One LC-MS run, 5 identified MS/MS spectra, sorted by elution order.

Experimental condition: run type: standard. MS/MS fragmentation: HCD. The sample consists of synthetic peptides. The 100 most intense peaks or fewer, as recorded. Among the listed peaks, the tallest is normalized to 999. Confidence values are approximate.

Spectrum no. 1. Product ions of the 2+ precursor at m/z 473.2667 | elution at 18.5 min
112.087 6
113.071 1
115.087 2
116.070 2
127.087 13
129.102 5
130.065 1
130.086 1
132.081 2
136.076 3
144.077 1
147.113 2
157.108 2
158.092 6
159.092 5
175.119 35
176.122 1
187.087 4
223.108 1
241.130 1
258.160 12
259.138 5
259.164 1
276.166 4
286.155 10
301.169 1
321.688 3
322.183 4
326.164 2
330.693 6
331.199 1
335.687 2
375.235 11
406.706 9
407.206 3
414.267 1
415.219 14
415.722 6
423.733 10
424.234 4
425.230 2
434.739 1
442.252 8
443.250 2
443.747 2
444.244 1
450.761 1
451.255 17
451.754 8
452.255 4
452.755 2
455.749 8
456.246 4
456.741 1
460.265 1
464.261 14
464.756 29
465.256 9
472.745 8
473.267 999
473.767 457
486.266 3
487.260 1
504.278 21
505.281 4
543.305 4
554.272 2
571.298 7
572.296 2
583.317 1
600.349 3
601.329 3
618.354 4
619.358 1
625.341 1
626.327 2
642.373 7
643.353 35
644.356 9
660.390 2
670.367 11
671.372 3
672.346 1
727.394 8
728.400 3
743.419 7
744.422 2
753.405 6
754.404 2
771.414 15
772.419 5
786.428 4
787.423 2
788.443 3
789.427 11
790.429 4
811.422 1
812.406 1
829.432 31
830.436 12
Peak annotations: 175.119 y1 | 276.166 y2 | 375.235 y3 | 504.278 y4 | 330.693 y5++ | 423.733 y6++ | 286.155 b2 | 442.252 b3 | 571.298 b4 | 670.367 b5 | 335.687 b5++ | 771.414 b6 | 157.108 y1-H2O | 158.092 y1-NH3 | 259.138 y2-NH3 | 486.266 y4-H2O | 642.373 y5-H2O | 643.353 y5-NH3 | 321.688 y5-H2O++ | 322.183 y5-NH3++ | 829.432 y6-NH3 | 415.219 y6-NH3++ | 425.230 b3-NH3 | 554.272 b4-NH3 | 753.405 b6-H2O | 258.160 a2 | 543.305 a4 | 743.419 a6 | 464.261 p-H2O++ | 464.756 p-NH3++ | 473.267 p++ | 112.087 R-NH3 immonium | 159.092 W immonium | 176.122 y1 13C | 259.164 a2 13C | 415.722 y6-NH3++ 13C | 424.234 y6++ 13C | 465.256 p-NH3++ 13C | 473.767 p++ 13C | 505.281 y4 13C | 572.296 b4 13C | 644.356 y5-NH3 13C | 671.372 b5 13C | 744.422 a6 13C | 754.404 b6-H2O 13C | 772.419 b6 13C | 830.436 y6-NH3 13C
Peptide: VWREVTR
Probability: 99%

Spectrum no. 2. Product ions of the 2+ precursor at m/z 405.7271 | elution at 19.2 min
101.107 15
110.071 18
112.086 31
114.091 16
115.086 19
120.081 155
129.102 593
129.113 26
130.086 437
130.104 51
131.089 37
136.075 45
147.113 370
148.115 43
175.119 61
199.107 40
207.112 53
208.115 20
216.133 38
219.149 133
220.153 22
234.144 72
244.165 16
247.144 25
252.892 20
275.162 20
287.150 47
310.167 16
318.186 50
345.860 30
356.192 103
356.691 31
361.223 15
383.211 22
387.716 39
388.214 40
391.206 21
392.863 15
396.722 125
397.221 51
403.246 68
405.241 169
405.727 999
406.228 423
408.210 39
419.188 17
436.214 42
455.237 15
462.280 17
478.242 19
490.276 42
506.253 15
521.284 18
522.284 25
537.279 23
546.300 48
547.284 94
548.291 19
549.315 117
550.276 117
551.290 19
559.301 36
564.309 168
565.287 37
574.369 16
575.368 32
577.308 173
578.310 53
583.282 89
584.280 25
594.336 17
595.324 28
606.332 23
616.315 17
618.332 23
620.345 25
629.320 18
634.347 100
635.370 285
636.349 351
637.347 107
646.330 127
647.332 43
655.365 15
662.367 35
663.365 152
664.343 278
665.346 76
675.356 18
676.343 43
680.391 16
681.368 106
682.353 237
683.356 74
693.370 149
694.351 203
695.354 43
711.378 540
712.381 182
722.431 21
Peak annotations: 147.113 y1 | 234.144 y2 | 408.210 y4 | 564.309 y5 | 711.378 y6 | 356.192 y6++ | 247.144 b2 | 403.246 b3 | 490.276 b4 | 577.308 b5 | 664.343 b6 | 129.102 y1-H2O | 130.086 y1-NH3 | 216.133 y2-H2O | 546.300 y5-H2O | 547.284 y5-NH3 | 693.370 y6-H2O | 694.351 y6-NH3 | 559.301 b5-H2O | 646.330 b6-H2O | 219.149 a2 | 462.280 a4 | 549.315 a5 | 636.349 a6 | 396.722 p-H2O++ | 405.727 p++ | 391.206 internal FRS | 478.242 internal FRSS | 101.107 K immonium | 112.086 R-NH3 immonium | 120.081 F immonium | 129.113 R immonium | 130.104 y1-H2O 13C | 131.089 y1-NH3 13C | 148.115 y1 13C | 220.153 a2 13C | 356.691 y6++ 13C | 397.221 p-H2O++ 13C | 406.228 p++ 13C | 548.291 y5-NH3 13C | 578.310 b5 13C | 637.347 a6 13C | 647.332 b6-H2O 13C | 665.346 b6 13C | 695.354 y6-NH3 13C | 712.381 y6 13C
Peptide: VFRSSSK
Probability: 99%

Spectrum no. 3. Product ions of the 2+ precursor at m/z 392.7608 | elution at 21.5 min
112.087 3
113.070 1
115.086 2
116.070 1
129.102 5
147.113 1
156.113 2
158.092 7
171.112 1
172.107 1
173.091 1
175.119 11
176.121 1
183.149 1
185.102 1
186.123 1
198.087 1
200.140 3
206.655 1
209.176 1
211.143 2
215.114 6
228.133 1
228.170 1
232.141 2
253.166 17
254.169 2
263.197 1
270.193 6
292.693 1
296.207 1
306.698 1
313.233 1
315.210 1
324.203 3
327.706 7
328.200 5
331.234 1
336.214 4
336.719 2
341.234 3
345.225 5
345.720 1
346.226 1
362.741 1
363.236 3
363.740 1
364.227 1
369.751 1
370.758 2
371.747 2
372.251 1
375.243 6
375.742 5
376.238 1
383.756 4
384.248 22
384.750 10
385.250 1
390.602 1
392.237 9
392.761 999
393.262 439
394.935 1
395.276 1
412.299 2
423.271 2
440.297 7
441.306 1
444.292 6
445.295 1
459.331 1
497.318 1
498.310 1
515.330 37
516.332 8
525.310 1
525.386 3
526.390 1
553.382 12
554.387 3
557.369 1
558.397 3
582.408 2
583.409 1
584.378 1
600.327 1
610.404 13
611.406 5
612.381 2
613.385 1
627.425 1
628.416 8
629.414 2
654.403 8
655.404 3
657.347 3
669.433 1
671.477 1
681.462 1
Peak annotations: 175.119 y1 | 232.141 y2 | 345.225 y3 | 444.292 y4 | 515.330 y5 | 270.193 b2 | 440.297 b4 | 553.382 b5 | 610.404 b6 | 158.092 y1-NH3 | 215.114 y2-NH3 | 328.200 y3-NH3 | 654.403 y6-NH3 | 327.706 y6-NH3++ | 253.166 b2-NH3 | 324.203 b3-NH3 | 423.271 b4-NH3 | 313.233 a3 | 525.386 a5 | 582.408 a6 | 383.756 p-H2O++ | 384.248 p-NH3++ | 392.761 p++ | 171.112 internal AV | 112.087 R-NH3 immonium | 176.121 y1 13C | 254.169 b2-NH3 13C | 346.226 y3 13C | 384.750 p-NH3++ 13C | 385.250 p-NH3++ 13C2 | 393.262 p++ 13C | 445.295 y4 13C | 516.332 y5 13C | 526.390 a5 13C | 554.387 b5 13C | 583.409 a6 13C | 611.406 b6 13C | 655.404 y6-NH3 13C
Peptide: LRAVLGR
Probability: 99%
Looks chimeric with: NLVKLAK (2+, m/z 393.27): 147.113 y1 | 228.133 b2 | 331.234 y3 | 459.331 y4 | 558.397 y5 | 671.477 y6

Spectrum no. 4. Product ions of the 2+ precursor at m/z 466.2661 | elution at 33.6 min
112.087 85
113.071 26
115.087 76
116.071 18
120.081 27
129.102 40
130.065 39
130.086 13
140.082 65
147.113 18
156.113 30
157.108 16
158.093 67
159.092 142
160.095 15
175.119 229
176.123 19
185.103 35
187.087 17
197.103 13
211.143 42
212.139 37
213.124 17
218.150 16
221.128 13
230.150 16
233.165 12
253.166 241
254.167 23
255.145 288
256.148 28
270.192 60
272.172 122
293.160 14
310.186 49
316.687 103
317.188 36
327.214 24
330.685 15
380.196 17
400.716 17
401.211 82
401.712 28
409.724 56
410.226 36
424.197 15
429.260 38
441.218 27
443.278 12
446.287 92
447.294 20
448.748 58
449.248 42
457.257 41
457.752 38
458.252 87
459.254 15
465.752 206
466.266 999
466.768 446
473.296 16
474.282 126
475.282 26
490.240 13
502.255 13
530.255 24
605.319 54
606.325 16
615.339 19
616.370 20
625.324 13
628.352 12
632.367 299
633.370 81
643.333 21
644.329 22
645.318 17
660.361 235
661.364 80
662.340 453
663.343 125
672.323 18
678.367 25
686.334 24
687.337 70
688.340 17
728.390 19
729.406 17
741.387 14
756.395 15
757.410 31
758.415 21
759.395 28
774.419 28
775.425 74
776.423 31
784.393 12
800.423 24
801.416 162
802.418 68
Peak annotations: 175.119 y1 | 272.172 y2 | 458.252 y3 | 605.319 y4 | 662.340 y5 | 409.724 y6++ | 270.192 b2 | 327.214 b3 | 474.282 b4 | 660.361 b5 | 330.685 b5++ | 757.410 b6 | 157.108 y1-H2O | 158.093 y1-NH3 | 255.145 y2-NH3 | 645.318 y5-NH3 | 801.416 y6-NH3 | 401.211 y6-NH3++ | 253.166 b2-NH3 | 310.186 b3-NH3 | 643.333 b5-NH3 | 446.287 a4 | 632.367 a5 | 457.257 p-H2O++ | 457.752 p-NH3++ | 466.266 p++ | 112.087 R-NH3 immonium | 120.081 F immonium | 159.092 W immonium | 160.095 W immonium 13C | 176.123 y1 13C | 254.167 b2-NH3 13C | 256.148 y2-NH3 13C | 401.712 y6-NH3++ 13C | 410.226 y6++ 13C | 447.294 a4 13C | 459.254 y3 13C | 466.768 p++ 13C | 475.282 b4 13C | 606.325 y4 13C | 633.370 a5 13C | 661.364 b5 13C | 663.343 y5 13C | 758.415 b6 13C | 802.418 y6-NH3 13C
Peptide: LRGFWPR
Probability: 99%

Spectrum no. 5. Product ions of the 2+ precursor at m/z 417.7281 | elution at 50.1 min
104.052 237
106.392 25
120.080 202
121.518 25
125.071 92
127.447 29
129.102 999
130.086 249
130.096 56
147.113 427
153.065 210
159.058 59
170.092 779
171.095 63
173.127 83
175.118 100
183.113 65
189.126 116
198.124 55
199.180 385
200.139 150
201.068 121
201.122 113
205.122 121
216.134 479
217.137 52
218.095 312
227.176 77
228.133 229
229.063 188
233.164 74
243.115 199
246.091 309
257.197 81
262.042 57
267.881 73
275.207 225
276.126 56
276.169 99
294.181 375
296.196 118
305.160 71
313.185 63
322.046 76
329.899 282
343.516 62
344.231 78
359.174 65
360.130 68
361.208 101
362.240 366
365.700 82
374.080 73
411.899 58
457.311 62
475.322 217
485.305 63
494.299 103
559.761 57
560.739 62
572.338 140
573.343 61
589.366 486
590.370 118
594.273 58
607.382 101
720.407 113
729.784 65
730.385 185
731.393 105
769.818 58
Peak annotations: 147.113 y1 | 275.207 y2 | 362.240 y3 | 475.322 y4 | 589.366 y5 | 720.407 y6 | 246.091 b2 | 360.130 b3 | 129.102 y1-H2O | 130.086 y1-NH3 | 257.197 y2-H2O | 344.231 y3-H2O | 457.311 y4-H2O | 572.338 y5-NH3 | 229.063 b2-NH3 | 218.095 a2 | 359.174 internal MNL | 104.052 M immonium | 573.343 y5-NH3 13C | 590.370 y5 13C
Peptide: NMNLSKK
Probability: 99%